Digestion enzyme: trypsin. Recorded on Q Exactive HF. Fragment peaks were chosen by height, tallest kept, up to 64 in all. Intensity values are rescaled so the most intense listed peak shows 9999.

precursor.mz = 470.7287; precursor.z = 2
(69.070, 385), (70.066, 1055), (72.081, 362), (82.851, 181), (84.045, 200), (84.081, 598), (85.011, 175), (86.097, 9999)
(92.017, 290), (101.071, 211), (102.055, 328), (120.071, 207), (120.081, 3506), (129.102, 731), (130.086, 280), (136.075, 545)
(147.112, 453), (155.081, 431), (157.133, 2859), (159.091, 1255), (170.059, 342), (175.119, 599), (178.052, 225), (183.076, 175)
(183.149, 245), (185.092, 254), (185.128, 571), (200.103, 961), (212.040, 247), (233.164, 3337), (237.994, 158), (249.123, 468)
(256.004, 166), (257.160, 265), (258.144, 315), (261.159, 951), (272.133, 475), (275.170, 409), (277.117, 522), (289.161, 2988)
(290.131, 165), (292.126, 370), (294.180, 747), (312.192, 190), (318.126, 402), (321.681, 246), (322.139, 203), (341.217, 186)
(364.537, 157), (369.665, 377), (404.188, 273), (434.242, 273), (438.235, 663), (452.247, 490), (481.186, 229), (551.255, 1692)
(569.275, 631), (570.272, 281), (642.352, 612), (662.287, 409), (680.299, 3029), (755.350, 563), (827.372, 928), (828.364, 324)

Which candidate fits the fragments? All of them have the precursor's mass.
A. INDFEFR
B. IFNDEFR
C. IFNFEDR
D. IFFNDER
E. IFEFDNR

It's E: IFEFDNR.

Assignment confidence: near certain, 99%
Ion assignments:
* 84.045 = Imm-E-H2O
* 86.097 = Imm-L/I
* 102.055 = Imm-E
* 120.081 = Imm-F
* 175.119 = y1+
* 233.164 = a2+
* 249.123 = internal-FE-CO
* 261.159 = b2+
* 272.133 = y2-NH3+
* 277.117 = internal-FE
* 289.161 = y2+
* 404.188 = y3+
* 551.255 = y4+
* 662.287 = y5-H2O+
* 680.299 = y5+
* 827.372 = y6+